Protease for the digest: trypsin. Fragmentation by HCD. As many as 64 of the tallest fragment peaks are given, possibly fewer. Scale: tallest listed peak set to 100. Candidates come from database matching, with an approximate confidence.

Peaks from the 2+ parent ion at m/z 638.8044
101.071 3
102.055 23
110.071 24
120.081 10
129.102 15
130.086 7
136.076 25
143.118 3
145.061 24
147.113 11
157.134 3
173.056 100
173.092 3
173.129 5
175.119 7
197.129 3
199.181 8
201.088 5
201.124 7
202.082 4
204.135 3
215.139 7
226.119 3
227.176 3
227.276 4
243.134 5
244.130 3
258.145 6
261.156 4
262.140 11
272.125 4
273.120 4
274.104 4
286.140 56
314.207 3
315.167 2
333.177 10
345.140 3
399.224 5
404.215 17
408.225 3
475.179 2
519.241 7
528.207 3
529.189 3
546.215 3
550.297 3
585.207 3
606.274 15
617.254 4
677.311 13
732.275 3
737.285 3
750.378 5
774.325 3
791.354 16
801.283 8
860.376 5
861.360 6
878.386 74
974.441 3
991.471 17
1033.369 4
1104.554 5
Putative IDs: {"[+43.0058]-ELISNASDAADK": 0.90}
Calculated mass: 1275.5943 Da
Mass error: -0.0 ppm
Bonds covered: 11 of 11
Fragment matches:
- b(1), 173.056
- y(9), 878.386
- b(2), 286.140
- a(1), 145.061
- immonium E, 102.055
- y(4), 404.215
- y(10), 991.471
- y(8), 791.354
- y(6), 606.274
- y(1)-H2O, 129.102
- y(7), 677.311
- y(2), 262.140
- y(1), 147.113
- y(3), 333.177
- internal LI-CO, 199.181
- y(1)-NH3, 130.086
- internal IS, 201.124
- y(5), 519.241
- a(2), 258.145
- y(9)-NH3, 861.360
- internal IS-CO, 173.129
- y(11), 1104.554
- b(3), 399.224
- y(9)-H2O, 860.376
- internal SN, 202.082
- internal ASD, 274.104
- internal SNA, 273.120
- internal ASDA, 345.140
- internal LI, 227.176
- y(8)-NH3, 774.325
- y(2)-H2O, 244.130
- internal LIS, 314.207
- y(10)-NH3, 974.441
- y(3)-H2O, 315.167